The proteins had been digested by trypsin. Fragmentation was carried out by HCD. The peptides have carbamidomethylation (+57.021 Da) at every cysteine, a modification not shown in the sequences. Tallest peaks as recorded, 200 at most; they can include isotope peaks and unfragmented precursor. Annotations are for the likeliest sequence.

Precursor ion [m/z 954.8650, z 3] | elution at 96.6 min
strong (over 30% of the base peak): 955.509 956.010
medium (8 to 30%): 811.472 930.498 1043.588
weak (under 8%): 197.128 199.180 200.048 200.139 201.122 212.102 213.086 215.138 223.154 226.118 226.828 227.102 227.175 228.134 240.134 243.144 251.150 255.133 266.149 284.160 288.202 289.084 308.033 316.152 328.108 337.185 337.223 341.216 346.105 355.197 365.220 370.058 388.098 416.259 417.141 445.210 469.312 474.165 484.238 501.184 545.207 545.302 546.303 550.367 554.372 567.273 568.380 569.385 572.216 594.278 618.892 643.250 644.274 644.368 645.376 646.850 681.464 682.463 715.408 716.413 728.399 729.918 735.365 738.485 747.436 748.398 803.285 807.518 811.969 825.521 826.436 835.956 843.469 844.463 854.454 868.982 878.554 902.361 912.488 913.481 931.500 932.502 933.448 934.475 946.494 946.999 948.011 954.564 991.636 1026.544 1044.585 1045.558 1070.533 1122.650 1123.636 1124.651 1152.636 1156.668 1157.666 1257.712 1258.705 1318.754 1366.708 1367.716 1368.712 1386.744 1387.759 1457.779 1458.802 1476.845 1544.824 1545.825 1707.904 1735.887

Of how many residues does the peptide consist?
27 residues.

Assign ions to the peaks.
930.498 -> y8; 1043.588 -> y9; 931.500 -> y8 M+1; 1122.650 -> b11; 1044.585 -> y9 M+1; 715.408 -> y6; 843.469 -> y7; 545.302 -> y4; 644.368 -> y5; 1156.668 -> y10; 1257.712 -> y11; 681.464 -> b6; 568.380 -> b5; 416.259 -> y3; 1544.824 -> y14; 484.238 -> int. PVSAE; 288.202 -> y2; 1545.825 -> y14 M+1; 1386.744 -> y12; 199.180 -> a2; 266.149 -> int. PAP; 1157.666 -> y10 M+1; 197.128 -> int. PV; 1387.759 -> y12 M+1; 1258.705 -> y11 M+1; 682.463 -> b6 M+1; 716.413 -> y6 M+1; 227.175 -> b2; 932.502 -> y8 M+2; 826.436 -> y7-NH3; 825.521 -> b8; 546.303 -> y4 M+1; 365.220 -> int. PAPV; 912.488 -> y8-H2O; 645.376 -> y5 M+1; 355.197 -> int. APVS; 1476.845 -> b15; 284.160 -> int. PVS; 200.139 -> int. LN-CO; 243.144 -> int. NK; 341.216 -> b3; 1457.779 -> y13; 201.122 -> int. LS; 215.138 -> int. TL; 738.485 -> b7; 227.102 -> int. EP; 729.918 -> b15-H2O(2+); 469.312 -> b4; 550.367 -> b5-H2O; 569.385 -> b5 M+1; 228.134 -> int. LN

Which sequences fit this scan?
LLNKVLGSEPAPVSAETLLSQAVEQLR
Probability: 99%

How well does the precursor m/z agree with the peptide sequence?
The m/z should be 954.8694 in theory, so the error is -4.6 ppm.

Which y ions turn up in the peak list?
y2, y3, y4, y5, y6, y7, y8, y9, y10, y11, y12, y13 and y14.

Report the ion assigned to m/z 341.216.
The ion at m/z 341.216 is b3, corresponding to the first 3 residues (LLN), charge 1+.